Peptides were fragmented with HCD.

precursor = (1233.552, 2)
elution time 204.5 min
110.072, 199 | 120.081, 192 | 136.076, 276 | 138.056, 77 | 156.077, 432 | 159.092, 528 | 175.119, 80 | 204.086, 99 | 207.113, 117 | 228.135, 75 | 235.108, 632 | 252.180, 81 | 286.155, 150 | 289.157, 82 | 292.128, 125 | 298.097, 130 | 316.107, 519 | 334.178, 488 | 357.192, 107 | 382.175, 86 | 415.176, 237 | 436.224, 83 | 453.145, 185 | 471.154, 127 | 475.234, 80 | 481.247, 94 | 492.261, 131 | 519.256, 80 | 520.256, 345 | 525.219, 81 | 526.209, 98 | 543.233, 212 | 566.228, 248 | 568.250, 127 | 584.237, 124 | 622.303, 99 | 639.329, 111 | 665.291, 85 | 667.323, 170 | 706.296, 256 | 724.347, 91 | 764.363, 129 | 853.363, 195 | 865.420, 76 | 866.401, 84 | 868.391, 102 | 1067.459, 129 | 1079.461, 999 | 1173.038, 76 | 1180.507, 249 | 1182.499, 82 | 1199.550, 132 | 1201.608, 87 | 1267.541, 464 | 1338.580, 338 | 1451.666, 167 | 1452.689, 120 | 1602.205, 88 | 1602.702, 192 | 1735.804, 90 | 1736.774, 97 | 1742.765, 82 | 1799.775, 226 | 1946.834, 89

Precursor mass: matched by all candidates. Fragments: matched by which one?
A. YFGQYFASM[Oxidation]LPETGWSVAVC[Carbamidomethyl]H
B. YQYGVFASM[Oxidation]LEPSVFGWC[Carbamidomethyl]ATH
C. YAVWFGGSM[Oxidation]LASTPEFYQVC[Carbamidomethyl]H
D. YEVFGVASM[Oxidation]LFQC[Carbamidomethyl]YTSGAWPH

C. b and y ions with a match: 3 for A, 3 for B, 21 for C and 1 for D.

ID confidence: 0.99
Identified fragments: 156.077 y1 +H | 316.107 y2 +C[Carbamidomethyl] | 415.176 y3 +V | 543.233 y4 +Q | 706.296 y5 +Y | 853.363 y6 +F | 1079.461 y8 +PE | 1180.507 y9 +T | 1267.541 y10 +S | 1338.580 y11 +A | 1451.666 y12 +L | 1742.765 y15 +GSM[Oxidation] | 1799.775 y16 +G | 1946.834 y17 +F | 235.108 b2 +YA | 334.178 b3 +V | 520.256 b4 +W | 667.323 b5 +F | 724.347 b6 +G | 868.391 b8 +GS | 1199.550 b11 +M[Oxidation]LA | 298.097 y2-H2O | 526.209 y4-NH3 | 207.113 a2 | 492.261 a4 | 639.329 a5 | 228.135 int(QV) | 286.155 int(VW) | 292.128 int(YQ) | 357.192 int(AVW) | 665.291 int(PEFYQ) | 764.363 int(PEFYQV) | 110.072 H immonium | 120.081 F immonium | 136.076 Y immonium | 159.092 W immonium